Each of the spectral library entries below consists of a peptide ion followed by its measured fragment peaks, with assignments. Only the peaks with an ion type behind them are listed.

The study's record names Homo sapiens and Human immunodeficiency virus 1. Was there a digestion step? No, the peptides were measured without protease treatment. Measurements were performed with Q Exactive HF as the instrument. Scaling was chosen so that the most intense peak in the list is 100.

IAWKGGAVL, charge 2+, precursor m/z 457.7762
72.081 | 52 [Imm-V]; 84.081 | 13 [Imm-K-NH3]; 86.096 | 100 [Imm-L/I]
132.102 | 27 [y1]; 157.134 | 20 [a2]; 159.092 | 9 [Imm-W]
185.128 | 14 [b2]; 231.170 | 4 [y2]; 285.156 | 4 [internal GGAV]
314.182 | 3 [internal KGGA]; 544.345 | 3 [y6]; 684.383 | 8 [b7]
730.425 | 6 [y7]; 755.454 | 3 [a8]; 783.451 | 2 [b8]
801.461 | 2 [y8]
Reliability: 98%